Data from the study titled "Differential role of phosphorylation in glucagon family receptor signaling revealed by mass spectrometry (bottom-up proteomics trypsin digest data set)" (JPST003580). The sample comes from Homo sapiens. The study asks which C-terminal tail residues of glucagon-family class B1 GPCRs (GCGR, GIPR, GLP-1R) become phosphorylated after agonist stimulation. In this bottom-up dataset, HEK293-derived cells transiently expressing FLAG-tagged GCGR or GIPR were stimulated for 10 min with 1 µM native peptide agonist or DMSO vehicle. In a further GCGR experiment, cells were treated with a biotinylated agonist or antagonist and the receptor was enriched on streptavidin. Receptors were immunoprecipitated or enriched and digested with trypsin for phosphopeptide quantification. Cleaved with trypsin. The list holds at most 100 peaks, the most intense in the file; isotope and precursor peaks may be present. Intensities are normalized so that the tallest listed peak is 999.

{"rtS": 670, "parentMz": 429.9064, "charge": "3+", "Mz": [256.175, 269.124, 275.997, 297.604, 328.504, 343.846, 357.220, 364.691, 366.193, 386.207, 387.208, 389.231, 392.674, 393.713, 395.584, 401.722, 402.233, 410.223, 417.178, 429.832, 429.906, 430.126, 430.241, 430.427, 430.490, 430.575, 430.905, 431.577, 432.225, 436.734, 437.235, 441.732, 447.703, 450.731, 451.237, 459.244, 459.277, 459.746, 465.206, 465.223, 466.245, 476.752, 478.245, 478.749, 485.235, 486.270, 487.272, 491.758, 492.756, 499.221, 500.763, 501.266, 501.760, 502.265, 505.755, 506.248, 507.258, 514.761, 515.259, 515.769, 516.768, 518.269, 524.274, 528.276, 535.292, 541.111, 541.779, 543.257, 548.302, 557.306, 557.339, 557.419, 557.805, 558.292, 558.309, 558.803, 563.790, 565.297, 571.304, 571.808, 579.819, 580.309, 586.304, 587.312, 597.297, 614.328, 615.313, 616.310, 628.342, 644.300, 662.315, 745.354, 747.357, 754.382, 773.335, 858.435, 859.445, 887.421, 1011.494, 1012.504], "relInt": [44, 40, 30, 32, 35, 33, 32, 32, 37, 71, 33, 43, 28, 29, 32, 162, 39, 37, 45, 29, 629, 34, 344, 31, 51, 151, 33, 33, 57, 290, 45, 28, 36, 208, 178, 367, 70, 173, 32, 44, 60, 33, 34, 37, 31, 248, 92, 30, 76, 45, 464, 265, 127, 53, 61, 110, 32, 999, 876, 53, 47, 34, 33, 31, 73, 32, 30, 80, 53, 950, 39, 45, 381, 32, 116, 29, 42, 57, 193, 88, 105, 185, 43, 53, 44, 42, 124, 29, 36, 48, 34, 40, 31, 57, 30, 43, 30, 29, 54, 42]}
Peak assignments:
401.722,y6(2+)
466.245,y7(2+)
256.175,b2
357.220,b3
486.270,b4
615.313,b5
386.207,b6(2+)
450.731,b7(2+)
514.761,b8(2+)
571.304,b9(2+)
586.304,y9-NH3(2+)
597.297,b5-H2O
754.382,b6-NH3
441.732,b7-H2O(2+)
1011.494,b8-NH3
505.755,b8-H2O(2+)
506.248,b8-NH3(2+)
587.312,a5
429.906,prec(3+)
543.257,int. EREQ
430.241,prec(3+)+i
430.575,prec(3+)+2i
430.905,prec(3+)+3i
451.237,b7(2+)+i
487.272,b4+i
515.259,b8(2+)+i
571.808,b9(2+)+i
616.310,b5+i
1012.504,b8-NH3+i
Likeliest peptide: VRTEEREQIK [secure]
Modifications: none | Molecular formula: C53H94N18O19 | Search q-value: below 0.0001 | Precursor neutral mass: 1286.697 Da